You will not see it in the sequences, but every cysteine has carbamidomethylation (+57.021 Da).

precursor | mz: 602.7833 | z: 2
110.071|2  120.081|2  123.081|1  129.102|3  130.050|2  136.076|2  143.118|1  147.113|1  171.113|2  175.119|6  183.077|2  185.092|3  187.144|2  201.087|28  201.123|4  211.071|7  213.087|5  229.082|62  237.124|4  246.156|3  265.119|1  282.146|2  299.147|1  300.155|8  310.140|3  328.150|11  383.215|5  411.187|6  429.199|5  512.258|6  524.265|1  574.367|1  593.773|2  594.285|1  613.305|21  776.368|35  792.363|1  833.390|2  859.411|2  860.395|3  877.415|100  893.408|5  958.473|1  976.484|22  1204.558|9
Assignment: [+42.0106]-DAVTYTEHAR [medium]
Precursor neutral mass: 1203.552 Da
Fragment assignments:
- 110.071: Imm-H
- 130.050: a1
- 136.076: Imm-Y
- 143.118: internal AV-CO
- 171.113: internal AV
- 175.119: y1
- 201.087: a2
- 201.123: internal VT
- 211.071: b2-H2O
- 229.082: b2
- 237.124: internal TY-CO
- 246.156: y2
- 265.119: internal TY
- 300.155: a3
- 310.140: b3-H2O
- 328.150: b3
- 383.215: y3
- 411.187: b4-H2O
- 429.199: b4
- 512.258: y4
- 524.265: y9(2+)
- 593.773: precursor-H2O(2+)
- 613.305: y5
- 776.368: y6
- 859.411: y7-H2O
- 860.395: y7-NH3
- 877.415: y7
- 958.473: y8-H2O
- 976.484: y8
- 1204.558: precursor

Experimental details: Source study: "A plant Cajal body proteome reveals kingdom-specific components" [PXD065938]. organism=Nicotiana benthamiana. Sample conditions: material: leaf nuclear fractions and isolated Cajal bodies; extract: fluorescence-activated sorted nuclei and particles, crosslink reversed; method: label-free, Orbitrap Exploris 480, top20 HCD; pooled peak list. Proteins were subjected to digestion with trypsin. Fragment m/z values are singly charged equivalents where a charge could be assigned, and as recorded otherwise.